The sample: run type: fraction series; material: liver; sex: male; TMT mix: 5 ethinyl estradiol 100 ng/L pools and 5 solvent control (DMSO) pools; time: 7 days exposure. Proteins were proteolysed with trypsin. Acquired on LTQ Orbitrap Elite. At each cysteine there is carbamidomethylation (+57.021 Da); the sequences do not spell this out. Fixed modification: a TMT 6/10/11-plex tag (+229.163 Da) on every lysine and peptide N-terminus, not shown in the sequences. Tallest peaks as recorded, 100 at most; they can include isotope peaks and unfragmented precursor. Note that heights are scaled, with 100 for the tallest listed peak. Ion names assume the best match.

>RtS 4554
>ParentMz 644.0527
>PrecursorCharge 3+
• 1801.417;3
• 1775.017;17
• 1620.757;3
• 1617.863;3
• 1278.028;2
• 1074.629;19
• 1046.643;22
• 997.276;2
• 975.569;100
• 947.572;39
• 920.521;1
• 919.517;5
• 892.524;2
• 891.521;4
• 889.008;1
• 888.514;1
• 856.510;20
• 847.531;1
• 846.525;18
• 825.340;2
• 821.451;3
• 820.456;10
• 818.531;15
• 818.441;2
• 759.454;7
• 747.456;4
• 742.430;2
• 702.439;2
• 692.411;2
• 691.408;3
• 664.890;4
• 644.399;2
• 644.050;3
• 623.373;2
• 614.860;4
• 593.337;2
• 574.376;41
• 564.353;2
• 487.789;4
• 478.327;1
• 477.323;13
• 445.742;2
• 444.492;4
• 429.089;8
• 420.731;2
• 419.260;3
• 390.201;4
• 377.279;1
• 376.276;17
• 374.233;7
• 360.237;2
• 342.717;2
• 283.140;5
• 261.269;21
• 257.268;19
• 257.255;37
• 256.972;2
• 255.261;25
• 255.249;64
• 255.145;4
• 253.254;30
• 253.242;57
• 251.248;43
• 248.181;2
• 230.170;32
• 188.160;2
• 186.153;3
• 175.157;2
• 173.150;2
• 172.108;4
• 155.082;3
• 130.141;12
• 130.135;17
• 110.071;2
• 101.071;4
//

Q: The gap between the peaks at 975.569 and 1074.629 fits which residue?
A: Difference 99.060, in line with valine (V) (residue mass 99.068).

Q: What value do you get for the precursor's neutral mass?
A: 1929.136 Da, from (m/z − 1.00728) × 3.

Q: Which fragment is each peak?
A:
  975.569 b4
  574.376 y3
  947.572 a4
  230.170 whole tag
  1046.643 a5
  856.510 y6
  1074.629 b5
  846.525 b3
  376.276 y1
  130.135 tag reporter
  818.531 a3
  477.323 y2
  130.141 tag reporter
  374.233 b2^2+
  759.454 y5
  283.140 internal PGQ
  390.201 b1
  747.456 b2
  614.860 b7^2+
  101.071 imm Q
  644.050 precursor^3+
  342.717 y4-H2O^2+
  742.430 y5-NH3
  702.439 y4
  377.279 y1 isotope
  847.531 b3 isotope
  478.327 y2 isotope

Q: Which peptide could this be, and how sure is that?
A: CKVEVPGQPTK
Est. probability: 99%
Close rivals: n/a

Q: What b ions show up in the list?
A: b1, b2, b3, b4, b5 and b7.